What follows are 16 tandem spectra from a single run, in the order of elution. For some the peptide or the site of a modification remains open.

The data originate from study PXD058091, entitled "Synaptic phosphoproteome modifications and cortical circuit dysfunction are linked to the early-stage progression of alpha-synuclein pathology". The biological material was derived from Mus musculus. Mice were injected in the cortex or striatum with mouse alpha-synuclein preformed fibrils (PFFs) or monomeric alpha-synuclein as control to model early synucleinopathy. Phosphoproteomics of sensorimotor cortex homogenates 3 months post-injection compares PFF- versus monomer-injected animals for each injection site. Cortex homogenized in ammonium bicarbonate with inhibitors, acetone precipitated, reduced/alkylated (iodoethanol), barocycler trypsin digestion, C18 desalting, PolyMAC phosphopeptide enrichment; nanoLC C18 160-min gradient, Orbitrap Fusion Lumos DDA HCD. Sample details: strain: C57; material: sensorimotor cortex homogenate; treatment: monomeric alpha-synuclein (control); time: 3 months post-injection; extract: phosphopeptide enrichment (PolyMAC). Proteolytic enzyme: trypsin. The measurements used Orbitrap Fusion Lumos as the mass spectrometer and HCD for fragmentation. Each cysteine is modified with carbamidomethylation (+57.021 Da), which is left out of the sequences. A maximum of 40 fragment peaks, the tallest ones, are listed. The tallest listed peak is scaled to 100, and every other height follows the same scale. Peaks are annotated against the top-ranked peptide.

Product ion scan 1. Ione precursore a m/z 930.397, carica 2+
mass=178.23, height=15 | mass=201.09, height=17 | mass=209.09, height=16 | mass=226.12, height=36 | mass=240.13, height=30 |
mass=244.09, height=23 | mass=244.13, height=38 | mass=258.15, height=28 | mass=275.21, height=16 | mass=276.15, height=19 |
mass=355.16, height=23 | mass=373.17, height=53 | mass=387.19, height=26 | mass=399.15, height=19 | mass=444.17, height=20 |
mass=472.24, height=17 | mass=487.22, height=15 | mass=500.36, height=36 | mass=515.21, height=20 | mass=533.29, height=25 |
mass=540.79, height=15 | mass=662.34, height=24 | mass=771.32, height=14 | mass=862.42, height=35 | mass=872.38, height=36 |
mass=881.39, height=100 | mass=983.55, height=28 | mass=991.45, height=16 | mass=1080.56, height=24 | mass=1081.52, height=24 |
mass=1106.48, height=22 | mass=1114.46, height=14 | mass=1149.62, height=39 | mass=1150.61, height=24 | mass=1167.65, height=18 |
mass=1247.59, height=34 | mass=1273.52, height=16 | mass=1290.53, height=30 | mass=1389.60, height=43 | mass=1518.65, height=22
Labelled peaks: {"275.21": "y2", "500.36": "y4", "1081.52": "y9", "201.09": "b2", "444.17": "b5", "515.21": "b6", "983.55": "y9-H3PO4", "1247.59": "y11-H3PO4", "487.22": "a6", "881.39": "prec-H3PO4²⁺", "240.13": "internal AAP", "244.09": "internal DGA"}
Possible identities:
* AEDGAAPS(ph)PSSET(ph)PKKK - 0.65
* AEDGAAPS(ph)PSS(ph)ETPKKK - 0.15
* AEDGAAPS(ph)PS(ph)SETPKKK - 0.05
The peaks do not settle the modification site.
Protein: Myristoylated alanine-rich C-kinase substrate (Marcks, P26645) | Protein's organism: Mus musculus

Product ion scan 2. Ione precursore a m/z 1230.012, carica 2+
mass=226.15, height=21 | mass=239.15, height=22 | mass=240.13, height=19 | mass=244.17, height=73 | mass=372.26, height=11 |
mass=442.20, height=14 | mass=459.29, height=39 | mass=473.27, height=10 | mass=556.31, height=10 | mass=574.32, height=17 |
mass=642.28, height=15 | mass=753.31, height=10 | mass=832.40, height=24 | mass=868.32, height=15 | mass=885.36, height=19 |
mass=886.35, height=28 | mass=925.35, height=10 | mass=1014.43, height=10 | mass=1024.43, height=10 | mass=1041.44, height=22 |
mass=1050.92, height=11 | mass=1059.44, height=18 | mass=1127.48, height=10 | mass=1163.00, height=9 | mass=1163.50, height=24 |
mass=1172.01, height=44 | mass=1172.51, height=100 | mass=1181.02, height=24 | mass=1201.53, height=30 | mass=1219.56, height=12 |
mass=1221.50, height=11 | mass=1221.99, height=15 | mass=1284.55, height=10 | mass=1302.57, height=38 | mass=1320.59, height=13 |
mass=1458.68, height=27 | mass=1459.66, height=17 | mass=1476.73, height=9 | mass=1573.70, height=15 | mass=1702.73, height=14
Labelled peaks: {"244.17": "y2", "372.26": "y3", "459.29": "y4", "574.32": "y5", "832.40": "y7", "226.15": "y2-H2O", "556.31": "y5-H2O", "1201.53": "y11-H3PO4", "1302.57": "y12-H3PO4", "1458.68": "y14-H3PO4", "1573.70": "y15-H3PO4", "1702.73": "y16-H3PO4", "239.15": "b2-H2O", "240.13": "b2-NH3", "442.20": "b4-NH3", "642.28": "b6-NH3", "885.36": "b8-H2O", "886.35": "b8-NH3", "1041.44": "b10-H2O", "1181.02": "prec-H3PO4²⁺", "1221.50": "prec-NH3²⁺"}
Possible identities:
* QKSDAEEDGVTGS(ph)QDEEDSKPK - 0.60
* QKSDAEEDGVT(ph)GSQDEEDSKPK - 0.30
The peaks do not settle the modification site.
Protein: Calnexin (Canx, P35564) | Protein's organism: Mus musculus

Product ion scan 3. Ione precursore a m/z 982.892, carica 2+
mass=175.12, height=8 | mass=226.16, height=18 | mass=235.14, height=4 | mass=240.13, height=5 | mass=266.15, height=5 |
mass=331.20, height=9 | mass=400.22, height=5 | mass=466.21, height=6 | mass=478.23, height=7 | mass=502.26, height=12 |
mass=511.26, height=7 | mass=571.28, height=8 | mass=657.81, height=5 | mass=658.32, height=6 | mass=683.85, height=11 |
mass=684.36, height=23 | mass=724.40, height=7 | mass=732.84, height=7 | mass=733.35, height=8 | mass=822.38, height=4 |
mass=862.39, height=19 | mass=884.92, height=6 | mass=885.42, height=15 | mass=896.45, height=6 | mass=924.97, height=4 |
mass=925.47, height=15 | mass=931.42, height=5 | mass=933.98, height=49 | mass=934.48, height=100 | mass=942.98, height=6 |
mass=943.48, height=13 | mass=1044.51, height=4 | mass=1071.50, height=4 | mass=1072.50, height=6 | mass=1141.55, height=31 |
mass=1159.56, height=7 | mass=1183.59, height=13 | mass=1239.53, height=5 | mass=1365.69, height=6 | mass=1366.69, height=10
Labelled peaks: {"175.12": "y1", "478.23": "y4", "862.39": "y8", "1239.53": "y11", "732.84": "y13²⁺", "931.42": "y9-H3PO4", "466.21": "y9-H3PO4²⁺", "1044.51": "y10-H3PO4", "1141.55": "y11-H3PO4", "571.28": "y11-H3PO4²⁺", "1366.69": "y13-H3PO4", "683.85": "y13-H3PO4²⁺", "733.35": "y13²⁺ isotope"}
Possible identities:
* S(ph)MSDPKPLS(ph)PTADESSR - 0.70
* SMS(ph)DPKPLS(ph)PTADESSR - 0.20
The peaks do not settle the modification site.
Protein: Protein piccolo (Pclo, Q9QYX7) | Protein's organism: Mus musculus

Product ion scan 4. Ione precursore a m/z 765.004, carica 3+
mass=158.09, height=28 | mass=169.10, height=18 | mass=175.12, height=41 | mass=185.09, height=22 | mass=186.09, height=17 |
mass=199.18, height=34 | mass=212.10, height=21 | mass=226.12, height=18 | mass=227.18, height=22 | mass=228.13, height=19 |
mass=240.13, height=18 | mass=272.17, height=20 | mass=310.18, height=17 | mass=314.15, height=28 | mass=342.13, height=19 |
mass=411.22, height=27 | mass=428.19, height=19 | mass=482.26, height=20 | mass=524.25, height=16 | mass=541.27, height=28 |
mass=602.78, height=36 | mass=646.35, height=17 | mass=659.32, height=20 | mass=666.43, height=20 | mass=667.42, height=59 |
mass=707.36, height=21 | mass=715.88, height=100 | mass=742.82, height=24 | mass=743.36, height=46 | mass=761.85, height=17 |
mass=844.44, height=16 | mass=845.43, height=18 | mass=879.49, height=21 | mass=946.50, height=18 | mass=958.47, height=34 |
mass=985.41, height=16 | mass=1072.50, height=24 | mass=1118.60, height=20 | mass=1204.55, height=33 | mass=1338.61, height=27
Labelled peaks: {"310.18": "y2", "411.22": "y3", "482.26": "y4", "743.36": "y6", "958.47": "y8", "1072.50": "y9", "186.09": "b2", "314.15": "b3", "428.19": "b4", "541.27": "b5", "524.25": "b5-NH3", "158.09": "a2"}
Possible identities:
* NAQNINPS(ph)SSQNSQNFATYK - 0.35
* NAQNINPSS(ph)SQNSQNFATYK - 0.30
* NAQNINPSSS(ph)QNSQNFATYK - 0.30
The peaks do not settle the modification site.
Protein: Glutamate receptor 2 (Gria2, P23819) | Protein's organism: Mus musculus

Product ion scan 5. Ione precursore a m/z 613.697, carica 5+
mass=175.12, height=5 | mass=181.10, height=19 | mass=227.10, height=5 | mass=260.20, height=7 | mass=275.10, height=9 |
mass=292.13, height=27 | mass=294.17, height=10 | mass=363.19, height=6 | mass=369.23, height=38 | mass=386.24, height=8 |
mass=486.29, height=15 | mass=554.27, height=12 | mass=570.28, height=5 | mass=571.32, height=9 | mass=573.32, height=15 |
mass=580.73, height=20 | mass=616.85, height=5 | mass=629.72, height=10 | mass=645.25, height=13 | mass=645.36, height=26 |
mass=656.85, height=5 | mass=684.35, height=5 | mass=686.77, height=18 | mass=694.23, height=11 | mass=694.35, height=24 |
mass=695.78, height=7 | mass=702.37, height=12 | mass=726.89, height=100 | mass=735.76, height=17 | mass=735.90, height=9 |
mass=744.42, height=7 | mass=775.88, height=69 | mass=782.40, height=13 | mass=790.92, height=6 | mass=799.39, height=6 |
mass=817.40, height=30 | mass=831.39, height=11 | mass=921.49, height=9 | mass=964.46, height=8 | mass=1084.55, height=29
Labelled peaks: {"386.24": "y4", "744.42": "y8", "571.32": "y12²⁺"}
Possible identities:
* SATPATDGRAT(ph)PATEESTVPATQSSALPAAK - 0.20
* SAT(ph)PATDGRATPATEESTVPATQSSALPAAK - 0.15
* S(ph)ATPATDGRATPATEESTVPATQSSALPAAK - 0.10
* another sequence or form - 0.55
The peaks do not settle the modification site.

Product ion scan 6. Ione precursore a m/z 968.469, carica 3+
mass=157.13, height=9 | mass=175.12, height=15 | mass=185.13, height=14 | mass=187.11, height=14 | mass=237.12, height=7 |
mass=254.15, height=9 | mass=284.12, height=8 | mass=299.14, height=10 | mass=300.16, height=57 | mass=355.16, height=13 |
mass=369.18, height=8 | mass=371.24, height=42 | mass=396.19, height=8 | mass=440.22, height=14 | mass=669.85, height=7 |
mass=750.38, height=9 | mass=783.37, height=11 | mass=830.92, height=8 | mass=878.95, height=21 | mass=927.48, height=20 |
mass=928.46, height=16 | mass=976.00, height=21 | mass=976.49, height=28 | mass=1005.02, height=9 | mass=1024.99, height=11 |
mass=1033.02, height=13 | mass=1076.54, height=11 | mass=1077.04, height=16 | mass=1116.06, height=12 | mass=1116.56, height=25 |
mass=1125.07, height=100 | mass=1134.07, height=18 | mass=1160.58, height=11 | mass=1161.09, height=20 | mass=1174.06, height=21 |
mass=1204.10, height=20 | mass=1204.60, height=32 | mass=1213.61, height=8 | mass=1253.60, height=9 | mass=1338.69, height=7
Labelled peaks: {"175.12": "y1", "371.24": "y3", "1024.99": "y19²⁺", "1174.06": "y23²⁺", "185.13": "b2", "300.16": "b3", "1338.69": "y13-H3PO4", "669.85": "y13-H3PO4²⁺", "878.95": "y17-H3PO4²⁺", "927.48": "y18-H3PO4²⁺", "976.00": "y19-H3PO4²⁺", "1033.02": "y21-H3PO4²⁺", "1076.54": "y22-H3PO4²⁺", "1125.07": "y23-H3PO4²⁺", "1160.58": "y24-H3PO4²⁺", "1204.10": "y25-H3PO4²⁺", "157.13": "a2", "187.11": "internal VS", "299.14": "internal PSGG", "396.19": "internal PSGGP", "1077.04": "y22-H3PO4²⁺ isotope", "1161.09": "y24-H3PO4²⁺ isotope", "1204.60": "y25-H3PO4²⁺ isotope"}
Possible identities:
* LADVSAPSGGPPPPHSPYSGPPSRGS(ph)PVR - 0.70
* LADVSAPSGGPPPPHSPYSGPPS(ph)RGSPVR - 0.10
* LADVSAPSGGPPPPHSPYS(ph)GPPSRGSPVR - 0.10
* another sequence or form - 0.10
The peaks do not settle the modification site.
Protein: SRC kinase signaling inhibitor 1 (Srcin1, Q9QWI6) | Protein's organism: Mus musculus

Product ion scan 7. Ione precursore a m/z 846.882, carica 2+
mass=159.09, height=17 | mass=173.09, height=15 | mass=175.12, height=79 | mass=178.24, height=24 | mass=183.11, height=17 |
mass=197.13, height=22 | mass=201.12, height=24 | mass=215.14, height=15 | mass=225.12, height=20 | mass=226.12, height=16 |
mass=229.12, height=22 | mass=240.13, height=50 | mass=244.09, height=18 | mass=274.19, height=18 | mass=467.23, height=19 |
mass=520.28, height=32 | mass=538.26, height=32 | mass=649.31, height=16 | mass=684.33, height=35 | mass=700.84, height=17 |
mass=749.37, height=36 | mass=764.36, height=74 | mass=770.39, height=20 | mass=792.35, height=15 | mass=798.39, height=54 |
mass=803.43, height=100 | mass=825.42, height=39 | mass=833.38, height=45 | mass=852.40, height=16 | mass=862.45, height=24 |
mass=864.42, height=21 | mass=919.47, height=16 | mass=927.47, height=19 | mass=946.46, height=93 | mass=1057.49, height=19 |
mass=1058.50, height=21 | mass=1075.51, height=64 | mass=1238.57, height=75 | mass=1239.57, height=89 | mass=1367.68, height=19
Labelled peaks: {"175.12": "y1", "467.23": "y3", "538.26": "y4", "764.36": "y6", "229.12": "b2", "520.28": "b4", "649.31": "b5", "833.38": "y7-H3PO4", "946.46": "y8-H3PO4", "1075.51": "y9-H3PO4", "1238.57": "y10-H3PO4", "201.12": "a2", "1239.57": "y10-H3PO4 isotope"}
Possible identities:
* VEKYEIS(ph)PEAYER - 0.99
PTMs: phosphorylation on S7 | Formula: C72H110N17O28P | Cleavages seen: 7 of 12 | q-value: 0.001 | Protein: Tubulin-folding cofactor B (Tbcb, Q9D1E6) | Protein's organism: Mus musculus | Order taken from the database: V1-E2, K3-Y4, I6-S7, P8-E9, Y11-E12

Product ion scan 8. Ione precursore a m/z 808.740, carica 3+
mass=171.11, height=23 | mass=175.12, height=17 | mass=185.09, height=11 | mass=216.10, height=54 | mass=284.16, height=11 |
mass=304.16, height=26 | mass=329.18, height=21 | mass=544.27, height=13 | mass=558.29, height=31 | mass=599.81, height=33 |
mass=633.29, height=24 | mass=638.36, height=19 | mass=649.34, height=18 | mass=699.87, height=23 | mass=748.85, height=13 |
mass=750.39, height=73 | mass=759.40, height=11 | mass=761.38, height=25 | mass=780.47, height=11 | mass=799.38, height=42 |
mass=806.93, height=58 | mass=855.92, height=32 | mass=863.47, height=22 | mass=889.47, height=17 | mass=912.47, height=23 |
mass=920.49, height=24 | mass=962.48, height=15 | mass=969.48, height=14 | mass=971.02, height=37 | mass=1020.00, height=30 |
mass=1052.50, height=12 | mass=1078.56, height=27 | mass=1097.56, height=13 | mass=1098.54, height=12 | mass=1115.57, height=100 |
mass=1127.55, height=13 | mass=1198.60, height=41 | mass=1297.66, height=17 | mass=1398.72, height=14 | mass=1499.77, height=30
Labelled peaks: {"175.12": "y1", "304.16": "y2", "633.29": "y5", "761.38": "y6", "889.47": "y7", "1115.57": "y9", "558.29": "y9²⁺", "748.85": "y12²⁺", "799.38": "y13²⁺", "855.92": "y14²⁺", "912.47": "y15²⁺", "969.48": "y16²⁺", "1020.00": "y17²⁺", "1127.55": "y19²⁺", "171.11": "b2", "1097.56": "y9-H2O", "1098.54": "y9-NH3", "1198.60": "y10-H3PO4", "599.81": "y10-H3PO4²⁺", "1297.66": "y11-H3PO4", "649.34": "y11-H3PO4²⁺", "1398.72": "y12-H3PO4", "699.87": "y12-H3PO4²⁺", "1499.77": "y13-H3PO4", "750.39": "y13-H3PO4²⁺", "806.93": "y14-H3PO4²⁺", "863.47": "y15-H3PO4²⁺", "920.49": "y16-H3PO4²⁺", "971.02": "y17-H3PO4²⁺", "1078.56": "y19-H3PO4²⁺", "1052.50": "b19-NH3²⁺", "216.10": "internal SQ", "329.18": "internal ISQ"}
Possible identities:
* GISQTNLITTVT(ph)PEKKAEEER - 0.99
PTMs: phosphorylation on T12 | Formula: C99H171N28O40P | Cleavages seen: 13 of 20 | Order taken from the database: G1-I2, S3-Q4, T10-T12, P13-E14, A17-E19

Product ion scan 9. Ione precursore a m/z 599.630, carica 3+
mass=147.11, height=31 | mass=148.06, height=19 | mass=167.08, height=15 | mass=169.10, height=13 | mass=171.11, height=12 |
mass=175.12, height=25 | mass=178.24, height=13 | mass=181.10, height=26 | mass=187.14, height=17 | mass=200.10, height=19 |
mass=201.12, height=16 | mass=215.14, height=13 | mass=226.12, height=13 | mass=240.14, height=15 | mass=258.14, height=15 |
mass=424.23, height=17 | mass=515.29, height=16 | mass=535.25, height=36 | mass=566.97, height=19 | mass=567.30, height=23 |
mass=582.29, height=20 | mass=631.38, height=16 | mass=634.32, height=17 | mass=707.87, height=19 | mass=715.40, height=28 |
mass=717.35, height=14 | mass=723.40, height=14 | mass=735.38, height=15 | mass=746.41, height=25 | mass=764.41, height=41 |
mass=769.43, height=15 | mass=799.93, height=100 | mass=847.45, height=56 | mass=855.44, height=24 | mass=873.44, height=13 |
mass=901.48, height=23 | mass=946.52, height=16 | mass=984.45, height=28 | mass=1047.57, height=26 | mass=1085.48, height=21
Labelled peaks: {"147.11": "y1", "631.38": "y5", "746.41": "y6", "847.45": "y7", "424.23": "y7²⁺", "946.52": "y8", "1047.57": "y9", "723.40": "y13²⁺", "258.14": "y2-H2O", "515.29": "y9-H2O²⁺", "566.97": "prec-H3PO4³⁺", "567.30": "prec-H3PO4³⁺ isotope"}
Possible identities:
* SS(ph)PADLVTVTDQKVEK - 0.70
* S(ph)SPADLVTVTDQKVEK - 0.30
The peaks do not settle the modification site.
Protein: Inositol monophosphatase 1 (Impa1, O55023) | Protein's organism: Mus musculus

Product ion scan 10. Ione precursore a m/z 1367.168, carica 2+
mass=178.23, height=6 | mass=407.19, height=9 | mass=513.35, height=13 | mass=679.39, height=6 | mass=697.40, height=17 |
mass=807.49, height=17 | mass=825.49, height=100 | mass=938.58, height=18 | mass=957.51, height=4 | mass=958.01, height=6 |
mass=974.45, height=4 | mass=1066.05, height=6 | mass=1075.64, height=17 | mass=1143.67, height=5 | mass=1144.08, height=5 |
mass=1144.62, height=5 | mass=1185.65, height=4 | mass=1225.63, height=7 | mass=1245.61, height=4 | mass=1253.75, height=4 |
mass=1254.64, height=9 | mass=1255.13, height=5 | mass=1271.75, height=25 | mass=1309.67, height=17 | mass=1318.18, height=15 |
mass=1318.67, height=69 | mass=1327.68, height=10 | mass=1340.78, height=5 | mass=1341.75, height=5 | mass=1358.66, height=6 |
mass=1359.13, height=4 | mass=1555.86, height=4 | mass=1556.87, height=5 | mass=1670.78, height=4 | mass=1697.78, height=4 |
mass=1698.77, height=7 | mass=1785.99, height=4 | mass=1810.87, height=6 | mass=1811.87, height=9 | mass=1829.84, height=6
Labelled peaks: {"513.35": "y4", "825.49": "y7", "938.58": "y8", "1075.64": "y9", "1271.75": "y11", "407.19": "b4", "807.49": "y7-H2O", "1253.75": "y11-H2O", "1340.78": "y12-H3PO4", "1555.86": "y14-H3PO4", "957.51": "y17-H3PO4²⁺", "1697.78": "b16-H3PO4", "1810.87": "b17-H3PO4", "1318.18": "prec-H3PO4²⁺", "1358.66": "prec-NH3²⁺", "679.39": "internal PSQPIR", "958.01": "y17-H3PO4²⁺ isotope", "1556.87": "y14-H3PO4 isotope", "1698.77": "b16-H3PO4 isotope", "1811.87": "b17-H3PO4 isotope"}
Possible identities:
* SVYGVTDETQSQS(ph)PVHIPSQPIRK - 0.85
* another sequence or form - 0.15
PTMs: phosphorylation on S13 | Formula: C115H186N33O42P | Cleavages seen: 6 of 23 | Protein: Regulator of G-protein signaling 6 (Rgs6, Q9Z2H2) | Protein's organism: Mus musculus | Order taken from the database: S1-G4, V5-S13, P14-V15, P18-Q20, P21-K24

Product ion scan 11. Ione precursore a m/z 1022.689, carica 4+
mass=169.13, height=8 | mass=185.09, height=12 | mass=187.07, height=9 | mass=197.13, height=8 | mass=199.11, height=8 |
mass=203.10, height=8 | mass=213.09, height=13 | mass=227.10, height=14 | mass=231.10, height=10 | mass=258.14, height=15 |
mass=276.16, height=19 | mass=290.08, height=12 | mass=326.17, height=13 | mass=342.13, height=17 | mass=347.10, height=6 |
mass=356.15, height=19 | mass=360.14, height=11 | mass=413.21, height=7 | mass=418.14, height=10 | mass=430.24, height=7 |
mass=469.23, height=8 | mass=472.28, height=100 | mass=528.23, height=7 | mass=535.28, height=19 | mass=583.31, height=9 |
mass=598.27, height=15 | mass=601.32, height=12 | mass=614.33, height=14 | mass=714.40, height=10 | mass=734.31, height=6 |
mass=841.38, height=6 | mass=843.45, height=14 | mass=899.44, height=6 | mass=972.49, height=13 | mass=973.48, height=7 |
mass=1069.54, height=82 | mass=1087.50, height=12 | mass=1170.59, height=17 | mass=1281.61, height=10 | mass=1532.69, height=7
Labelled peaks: {"276.16": "y2", "472.28": "y4", "601.32": "y5", "714.40": "y6", "843.45": "y7", "972.49": "y8", "1069.54": "y9", "535.28": "y9²⁺", "1170.59": "y10", "231.10": "b2", "360.14": "b3", "258.14": "y2-H2O", "583.31": "y5-H2O", "1281.61": "y11-NH3", "213.09": "b2-H2O", "342.13": "b3-H2O", "528.23": "b5-H2O", "1087.50": "b11-H3PO4", "203.10": "a2", "169.13": "internal PV-CO", "187.07": "internal EG", "197.13": "internal PV", "199.11": "internal TP", "227.10": "internal PE", "290.08": "internal EC", "326.17": "internal EPV", "347.10": "internal GEC", "356.15": "internal PEE", "418.14": "internal CEQ", "469.23": "internal PEEL", "598.27": "internal PEELE"}
Possible identities:
* ETEVSKGSAES(ph)PDEGITTTEGEGECEQTPEELEPVEK - 0.50
* ETEVS(ph)KGSAESPDEGITTTEGEGECEQTPEELEPVEK - 0.15
* ETEVSKGS(ph)AESPDEGITTTEGEGECEQTPEELEPVEK - 0.15
* another sequence or form - 0.20
The peaks do not settle the modification site.

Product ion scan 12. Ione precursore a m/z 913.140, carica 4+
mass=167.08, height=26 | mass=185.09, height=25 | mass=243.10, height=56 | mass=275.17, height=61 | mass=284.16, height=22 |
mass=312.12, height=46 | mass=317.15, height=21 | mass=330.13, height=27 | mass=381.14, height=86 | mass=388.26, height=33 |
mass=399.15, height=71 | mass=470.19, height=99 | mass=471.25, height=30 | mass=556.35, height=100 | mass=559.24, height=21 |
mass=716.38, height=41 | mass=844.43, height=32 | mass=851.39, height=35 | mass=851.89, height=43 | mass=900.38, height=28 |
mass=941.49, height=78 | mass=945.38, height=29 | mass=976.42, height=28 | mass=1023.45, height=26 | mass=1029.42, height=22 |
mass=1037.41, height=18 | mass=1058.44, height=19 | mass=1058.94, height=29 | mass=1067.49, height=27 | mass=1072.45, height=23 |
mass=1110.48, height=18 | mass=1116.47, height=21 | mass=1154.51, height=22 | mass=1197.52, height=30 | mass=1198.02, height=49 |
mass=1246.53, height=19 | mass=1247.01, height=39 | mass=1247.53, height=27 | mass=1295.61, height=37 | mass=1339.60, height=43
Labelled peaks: {"275.17": "y3", "388.26": "y4", "556.35": "y6", "716.38": "y7", "844.43": "y9", "941.49": "y10", "471.25": "y10²⁺", "1295.61": "y16-H3PO4", "284.16": "internal PSV", "317.15": "internal SSAA"}
Possible identities:
* AESSAATQS(ph)PSVSSSSSGAEPSALGGGGGS(ph)PGACPALGAK - 0.35
* another sequence or form - 0.65

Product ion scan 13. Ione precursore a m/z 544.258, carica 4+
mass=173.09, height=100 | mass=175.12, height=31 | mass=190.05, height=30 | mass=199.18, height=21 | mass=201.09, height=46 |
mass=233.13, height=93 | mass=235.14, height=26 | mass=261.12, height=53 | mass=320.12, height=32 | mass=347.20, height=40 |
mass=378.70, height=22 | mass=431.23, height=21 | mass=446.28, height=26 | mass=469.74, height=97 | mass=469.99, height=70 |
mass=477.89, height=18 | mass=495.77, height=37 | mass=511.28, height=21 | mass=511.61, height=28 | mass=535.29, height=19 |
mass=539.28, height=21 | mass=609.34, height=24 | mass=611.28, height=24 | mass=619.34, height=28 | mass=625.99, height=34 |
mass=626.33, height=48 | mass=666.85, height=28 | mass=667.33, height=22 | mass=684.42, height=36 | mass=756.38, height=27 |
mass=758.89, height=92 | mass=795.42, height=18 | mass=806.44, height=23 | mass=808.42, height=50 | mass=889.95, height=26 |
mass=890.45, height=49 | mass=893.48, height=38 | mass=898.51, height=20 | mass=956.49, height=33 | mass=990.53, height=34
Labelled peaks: {"619.34": "y5", "756.38": "y6", "378.70": "y6²⁺", "956.49": "y8", "201.09": "b2", "469.74": "y8-H2O²⁺", "758.89": "y13-H3PO4²⁺", "808.42": "y14-H3PO4²⁺", "889.95": "y15-H3PO4²⁺", "611.28": "b11-H3PO4²⁺", "173.09": "a2", "890.45": "y15-H3PO4²⁺ isotope"}
Possible identities:
* AEPYVAS(ph)EYKTVHEELTK - 0.75
* AEPYVASEYKT(ph)VHEELTK - 0.10
* another sequence or form - 0.15
The peaks do not settle the modification site.
Protein: Dedicator of cytokinesis protein 9 (Dock9, Q8BIK4) | Protein's organism: Mus musculus

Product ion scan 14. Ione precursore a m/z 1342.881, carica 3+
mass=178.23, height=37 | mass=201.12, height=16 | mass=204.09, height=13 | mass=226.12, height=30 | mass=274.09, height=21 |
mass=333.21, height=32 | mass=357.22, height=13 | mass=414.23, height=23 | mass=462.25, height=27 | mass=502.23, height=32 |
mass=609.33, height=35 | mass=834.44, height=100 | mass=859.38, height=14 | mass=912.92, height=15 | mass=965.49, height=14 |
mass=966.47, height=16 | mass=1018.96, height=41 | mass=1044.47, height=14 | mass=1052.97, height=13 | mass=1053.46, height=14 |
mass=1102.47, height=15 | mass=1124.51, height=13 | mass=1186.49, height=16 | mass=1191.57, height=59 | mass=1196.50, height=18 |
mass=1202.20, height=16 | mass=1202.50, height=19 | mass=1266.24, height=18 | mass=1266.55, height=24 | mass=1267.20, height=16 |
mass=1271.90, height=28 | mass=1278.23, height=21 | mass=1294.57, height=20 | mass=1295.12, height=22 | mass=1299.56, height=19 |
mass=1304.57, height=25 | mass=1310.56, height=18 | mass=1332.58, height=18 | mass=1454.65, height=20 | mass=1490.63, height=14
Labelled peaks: {"333.21": "y3", "462.25": "y4", "609.33": "y5", "834.44": "y7", "965.49": "y8", "1191.57": "y10", "357.22": "b3", "414.23": "b4", "1052.97": "y19-H3PO4²⁺", "201.12": "a2", "502.23": "internal PQFE"}
Possible identities:
* DLKGPSS(ph)QEDESGGLEDS(ph)PDRGACSTPEMPQFESVK - 0.15
* DLKGPS(ph)SQEDESGGLEDS(ph)PDRGACSTPEMPQFESVK - 0.15
* DLKGPSS(ph)QEDESGGLEDSPDRGACST(ph)PEMPQFESVK - 0.10
* DLKGPS(ph)SQEDESGGLEDSPDRGACST(ph)PEMPQFESVK - 0.10
* another sequence or form - 0.50
The peaks do not settle the modification site.

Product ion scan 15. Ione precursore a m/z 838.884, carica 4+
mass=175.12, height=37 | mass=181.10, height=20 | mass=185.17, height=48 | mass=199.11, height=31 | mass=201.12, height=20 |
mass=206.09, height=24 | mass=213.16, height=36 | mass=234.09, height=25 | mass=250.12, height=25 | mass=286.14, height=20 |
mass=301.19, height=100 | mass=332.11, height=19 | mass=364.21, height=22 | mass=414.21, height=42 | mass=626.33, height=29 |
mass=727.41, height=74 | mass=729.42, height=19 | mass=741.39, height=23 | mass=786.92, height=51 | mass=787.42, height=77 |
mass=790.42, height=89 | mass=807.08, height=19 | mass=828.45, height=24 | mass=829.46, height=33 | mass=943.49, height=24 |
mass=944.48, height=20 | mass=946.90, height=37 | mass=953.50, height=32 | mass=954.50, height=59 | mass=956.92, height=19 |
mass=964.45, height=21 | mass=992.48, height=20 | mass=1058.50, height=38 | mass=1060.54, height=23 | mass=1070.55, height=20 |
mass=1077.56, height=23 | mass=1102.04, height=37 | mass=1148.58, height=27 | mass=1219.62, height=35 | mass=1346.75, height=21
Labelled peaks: {"175.12": "y1", "727.41": "y6", "364.21": "y6²⁺", "828.45": "y7", "943.49": "y8", "1058.50": "y9", "286.14": "b3", "946.90": "b18-H2O²⁺", "201.12": "a2", "332.11": "internal DSE"}
Possible identities:
* LDGETAS(ph)DSESRAETAPLPTSVDDTPEVLNR - 0.10
* LDGETASDS(ph)ESRAETAPLPTSVDDTPEVLNR - 0.10
* LDGETASDSES(ph)RAETAPLPTSVDDTPEVLNR - 0.10
* LDGETASDSESRAETAPLPT(ph)SVDDTPEVLNR - 0.10
* another sequence or form - 0.60
The peaks do not settle the modification site.

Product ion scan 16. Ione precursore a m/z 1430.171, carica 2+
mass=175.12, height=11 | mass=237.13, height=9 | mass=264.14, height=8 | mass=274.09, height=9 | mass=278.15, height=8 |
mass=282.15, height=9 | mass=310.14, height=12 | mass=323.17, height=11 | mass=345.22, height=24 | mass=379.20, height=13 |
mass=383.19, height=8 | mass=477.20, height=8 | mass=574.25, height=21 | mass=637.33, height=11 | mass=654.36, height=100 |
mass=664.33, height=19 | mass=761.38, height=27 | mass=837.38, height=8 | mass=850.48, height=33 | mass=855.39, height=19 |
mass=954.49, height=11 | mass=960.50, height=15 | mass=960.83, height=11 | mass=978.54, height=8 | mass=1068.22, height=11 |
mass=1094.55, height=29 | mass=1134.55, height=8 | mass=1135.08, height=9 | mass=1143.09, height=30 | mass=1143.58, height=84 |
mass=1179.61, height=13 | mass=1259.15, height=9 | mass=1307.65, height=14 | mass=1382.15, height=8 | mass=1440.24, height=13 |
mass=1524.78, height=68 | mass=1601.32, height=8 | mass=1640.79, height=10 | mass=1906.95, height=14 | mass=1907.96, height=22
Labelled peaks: {"175.12": "y1", "345.22": "y3", "654.36": "y6", "850.48": "y8", "978.54": "y9", "1179.61": "y11", "1524.78": "y14", "1906.95": "y18", "1094.55": "y21²⁺", "1143.09": "y22²⁺", "637.33": "y6-NH3", "477.20": "b4-H3PO4", "574.25": "b5-H3PO4", "855.39": "b8-H3PO4", "237.13": "a2", "264.14": "internal PPS-H2O", "282.15": "internal PPS", "310.14": "internal PPD", "379.20": "internal PPPS", "383.19": "internal PGLD", "1907.96": "y18 isotope"}
Possible identities:
* TYET(ph)PPPSPGLDPTFSNQPVPPDAVR - 0.50
* T(ph)YETPPPSPGLDPTFSNQPVPPDAVR - 0.35
The peaks do not settle the modification site.
Protein: MAGUK p55 subfamily member 2 (Mpp2, Q9WV34) | Protein's organism: Mus musculus